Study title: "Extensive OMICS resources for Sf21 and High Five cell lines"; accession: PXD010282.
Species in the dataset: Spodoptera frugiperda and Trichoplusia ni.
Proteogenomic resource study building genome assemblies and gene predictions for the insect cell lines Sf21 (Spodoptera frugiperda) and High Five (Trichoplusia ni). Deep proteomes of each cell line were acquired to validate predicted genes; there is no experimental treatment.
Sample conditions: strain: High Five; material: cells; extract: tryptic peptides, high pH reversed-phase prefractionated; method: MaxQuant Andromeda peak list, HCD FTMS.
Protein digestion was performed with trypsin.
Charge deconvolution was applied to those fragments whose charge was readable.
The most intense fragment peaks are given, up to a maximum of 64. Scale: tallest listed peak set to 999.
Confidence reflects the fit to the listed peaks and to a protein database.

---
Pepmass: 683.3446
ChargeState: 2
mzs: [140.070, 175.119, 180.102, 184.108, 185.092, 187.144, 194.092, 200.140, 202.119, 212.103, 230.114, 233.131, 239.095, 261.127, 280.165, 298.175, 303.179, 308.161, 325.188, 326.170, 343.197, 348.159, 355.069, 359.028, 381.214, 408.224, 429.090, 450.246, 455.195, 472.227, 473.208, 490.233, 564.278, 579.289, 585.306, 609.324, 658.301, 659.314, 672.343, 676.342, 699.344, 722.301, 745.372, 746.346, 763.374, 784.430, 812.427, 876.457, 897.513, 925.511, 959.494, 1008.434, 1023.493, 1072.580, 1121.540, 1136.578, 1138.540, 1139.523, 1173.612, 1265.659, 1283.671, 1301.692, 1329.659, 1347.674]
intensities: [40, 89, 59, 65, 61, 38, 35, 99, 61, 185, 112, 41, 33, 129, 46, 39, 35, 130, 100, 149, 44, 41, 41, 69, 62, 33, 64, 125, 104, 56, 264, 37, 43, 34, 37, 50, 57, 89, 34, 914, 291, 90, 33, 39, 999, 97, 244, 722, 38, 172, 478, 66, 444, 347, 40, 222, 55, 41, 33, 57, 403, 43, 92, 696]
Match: QTIM[+15.9949]LSPEFQR - very high
Elemental formula: C59H96N16O19S; Monoisotopic mass: 1364.6758 Da; Precursor mass error: -0.9 ppm; Intensity explained: 63%; Cleavages seen: 9 of 10; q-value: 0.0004; Observed mass: 1364.675 Da
Identified fragments: [(175.119, "y1"), (303.179, "y2"), (450.246, "y3"), (579.289, "y4"), (676.342, "y5"), (763.374, "y6"), (876.457, "y7"), (1023.493, "y8"), (1136.578, "y9"), (230.114, "b2"), (343.197, "b3"), (490.233, "b4"), (659.314, "y5-NH3"), (746.346, "y6-NH3"), (959.494, "y8-CH4SO"), (1072.580, "y9-CH4SO"), (212.103, "b2-H2O"), (325.188, "b3-H2O"), (326.170, "b3-NH3"), (472.227, "b4-H2O"), (473.208, "b4-NH3"), (585.306, "b5-H2O"), (672.343, "b6-H2O"), (202.119, "a2"), (185.092, "int SP"), (233.131, "int IM[+15.9949]-CO"), (261.127, "int IM[+15.9949]"), (280.165, "int LSP-H2O"), (298.175, "int LSP"), (348.159, "int M[+15.9949]LS")]